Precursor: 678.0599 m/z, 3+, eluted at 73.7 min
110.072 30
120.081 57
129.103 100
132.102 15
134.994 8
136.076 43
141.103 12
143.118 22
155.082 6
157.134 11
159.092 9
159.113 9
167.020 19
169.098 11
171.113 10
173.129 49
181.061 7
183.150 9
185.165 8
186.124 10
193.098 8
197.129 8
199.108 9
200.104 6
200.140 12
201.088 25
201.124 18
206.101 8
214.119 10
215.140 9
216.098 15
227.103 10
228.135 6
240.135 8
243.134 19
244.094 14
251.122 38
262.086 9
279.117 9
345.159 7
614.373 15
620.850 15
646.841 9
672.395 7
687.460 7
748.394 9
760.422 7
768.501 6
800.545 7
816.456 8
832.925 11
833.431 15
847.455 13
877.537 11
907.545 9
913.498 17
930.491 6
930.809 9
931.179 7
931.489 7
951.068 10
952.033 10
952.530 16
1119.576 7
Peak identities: y7 = 800.545; y16^2 = 877.537; y17^2 = 951.068; b2 = 279.117; b6 = 748.394; b7 = 847.455; b10 = 1119.576; b16^2 = 907.545; y2-18 = 201.088; y14-18^2 = 768.501; a2 = 251.122; precursor-17^3 = 672.395; imm. F = 120.081
Best match: MFEARLVQGSILKKVLEA
Estimated confidence: 90%
Modified residues: none | Theoretical neutral mass: 2031.1551 Da | Share of listed intensity explained: 22% | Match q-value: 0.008 | Protein's organism: Homo sapiens | Observed mass: 2031.158 Da

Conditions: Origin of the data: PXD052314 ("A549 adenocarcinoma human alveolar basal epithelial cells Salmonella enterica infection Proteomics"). The study's record names Escherichia coli and Homo sapiens. The sample: strain: A549; material: cells. Peptides analyzed as is, no protease digest. Acquisition: HCD on Orbitrap Exploris 480.